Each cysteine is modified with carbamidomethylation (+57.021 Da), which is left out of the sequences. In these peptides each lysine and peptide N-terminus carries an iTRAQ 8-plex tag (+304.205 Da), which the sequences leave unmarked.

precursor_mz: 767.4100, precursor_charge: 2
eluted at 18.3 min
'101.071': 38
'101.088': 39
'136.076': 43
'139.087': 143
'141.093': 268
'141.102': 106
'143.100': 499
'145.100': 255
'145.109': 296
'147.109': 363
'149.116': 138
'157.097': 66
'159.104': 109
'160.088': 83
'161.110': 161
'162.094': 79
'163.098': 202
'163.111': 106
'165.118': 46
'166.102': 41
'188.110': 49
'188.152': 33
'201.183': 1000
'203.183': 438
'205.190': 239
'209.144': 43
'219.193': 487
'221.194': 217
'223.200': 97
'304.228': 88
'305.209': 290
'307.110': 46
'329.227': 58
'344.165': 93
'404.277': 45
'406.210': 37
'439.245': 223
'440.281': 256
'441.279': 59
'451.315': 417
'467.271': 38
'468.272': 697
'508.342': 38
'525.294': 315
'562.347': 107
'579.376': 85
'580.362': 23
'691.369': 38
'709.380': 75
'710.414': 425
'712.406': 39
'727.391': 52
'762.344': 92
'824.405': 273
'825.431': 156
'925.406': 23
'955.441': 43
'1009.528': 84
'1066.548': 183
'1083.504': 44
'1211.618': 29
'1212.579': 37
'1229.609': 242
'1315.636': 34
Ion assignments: 468.272: b1, 710.414: y3, 451.315: y1, 525.294: b2, 305.209: whole tag, 824.405: b5, 440.281: a1, 1066.548: y7, 825.431: y4, 562.347: y2-NH3, 579.376: y2, 1009.528: y6, 709.380: b4, 1083.504: b7, 955.441: b6, 136.076: immonium Y, 691.369: b4-H2O, 101.071: immonium Q
Peptide call: YGPSN[Deamidated]MQK [0.99]
Monoisotopic mass: 1532.8118 Da | Intensity explained: 34% | Bond coverage: 6 of 7 | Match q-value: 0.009 | Protein match: Phycobiliprotein ApcE (apcE, B0JW16) | Residues: 152-159 | Taxon: Microcystis aeruginosa | Precursor neutral mass: 1532.805 Da

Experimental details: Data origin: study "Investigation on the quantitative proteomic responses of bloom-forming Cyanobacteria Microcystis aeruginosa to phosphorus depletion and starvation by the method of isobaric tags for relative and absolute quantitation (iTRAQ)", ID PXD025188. This sample is of Microcystis aeruginosa origin. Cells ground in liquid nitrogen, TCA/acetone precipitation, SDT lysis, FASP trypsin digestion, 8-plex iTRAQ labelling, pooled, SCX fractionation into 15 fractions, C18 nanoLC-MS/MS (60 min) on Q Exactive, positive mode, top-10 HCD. Sample conditions: strain: FACHB-905; material: cells; medium: BG-11 with varied phosphorus; time: 7 days; mixed conditions: phosphorus 5.4 mg/L (2 replicates), 0.054 mg/L (3 replicates), 0 mg/L (3 replicates); fraction: SCX fraction 8. Digestion protease: trypsin. Peptides were fragmented with HCD and the spectra were recorded on Q Exactive HF.